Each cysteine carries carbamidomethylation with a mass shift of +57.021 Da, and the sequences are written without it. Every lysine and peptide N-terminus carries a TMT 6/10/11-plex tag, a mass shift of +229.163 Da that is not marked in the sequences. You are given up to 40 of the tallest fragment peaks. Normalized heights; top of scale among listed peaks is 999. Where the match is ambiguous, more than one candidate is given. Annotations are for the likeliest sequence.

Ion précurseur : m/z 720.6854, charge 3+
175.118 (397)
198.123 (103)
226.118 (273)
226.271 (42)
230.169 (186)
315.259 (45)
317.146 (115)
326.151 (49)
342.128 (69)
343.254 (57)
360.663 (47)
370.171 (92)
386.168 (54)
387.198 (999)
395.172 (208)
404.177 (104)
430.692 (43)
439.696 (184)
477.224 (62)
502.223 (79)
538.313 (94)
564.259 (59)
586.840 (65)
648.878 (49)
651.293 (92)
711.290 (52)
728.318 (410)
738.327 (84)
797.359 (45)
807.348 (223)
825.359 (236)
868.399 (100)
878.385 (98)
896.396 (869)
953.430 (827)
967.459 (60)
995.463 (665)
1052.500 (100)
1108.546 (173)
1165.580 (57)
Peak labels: 387.198 y3; 896.396 b7; 953.430 y8; 995.463 b8; 728.318 y6; 175.118 y1; 226.118 PQ internal; 825.359 b6; 807.348 b6-H2O; 230.169 intact tag; 1108.546 b9; 198.123 PQ-CO internal; 1052.500 y9; 868.399 a7; 878.385 b7-H2O; 651.293 b4; 370.171 y3-NH3; 738.327 b5; 502.223 y4; 342.128 PED internal; 564.259 b3; 1165.580 y10; 711.290 y6-NH3; 797.359 a6
Hits:
* SCSSSSAVIVPQPEDPDR, confident, 99%
Mods: only the fixed ones; Calculated monoisotopic mass: 2159.0368 Da; Explained intensity: 83%; Protein: E3 ubiquitin-protein ligase TRIP12 (TRIP12, Q14669); Protein positions: 34-51; Measured neutral mass: 2159.034 Da; Order not shown by the fragments: S1-S3, P11-Q12, P13-E14, P16-D17

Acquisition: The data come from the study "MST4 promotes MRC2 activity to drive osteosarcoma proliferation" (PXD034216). Material from Homo sapiens was analysed. Experimental condition: strain: SaOS-2; material: osteosarcoma cells; tmt mix: MST4 overexpression and empty vector control, three replicates each. Cleaved with trypsin. Fragment spectra were generated by HCD and measured on Orbitrap Fusion.